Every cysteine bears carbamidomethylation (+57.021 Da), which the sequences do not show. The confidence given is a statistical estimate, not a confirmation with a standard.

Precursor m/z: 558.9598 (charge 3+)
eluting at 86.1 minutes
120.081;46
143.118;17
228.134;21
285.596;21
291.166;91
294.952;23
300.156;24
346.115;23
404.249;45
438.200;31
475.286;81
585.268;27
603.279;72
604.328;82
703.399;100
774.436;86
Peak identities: 291.166 = y_3+ +SGK, 404.249 = y_4+ +L, 475.286 = y_5+ +A, 604.328 = y_6+ +E, 703.399 = y_7+ +V, 774.436 = y_8+ +A, 603.279 = b_6+, 585.268 = b_6-H2O+, 300.156 = int(AVE), 120.081 = imm. F
Shortlist:
  FSGPDVVAQAVEALSGK, probable
PTMs: none; Molecular formula: C74H119N19O25; Calculated mass: 1673.8625 Da; Bond coverage: 7 of 16; From protein: Uncharacterized glycosyltransferase Rv1514c (Rv1514c, P9WMX9); Species: Mycobacterium tuberculosis; Order not shown by the fragments: F1-V6, V7-Q9, S15-K17

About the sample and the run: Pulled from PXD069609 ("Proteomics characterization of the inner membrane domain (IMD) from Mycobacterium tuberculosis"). The sample was sourced from Mycobacterium tuberculosis TBR27. The sample: material: inner membrane domain fraction; medium: Middlebrook 7H9 with OADC. Digested with trypsin. Instrument = Q Exactive.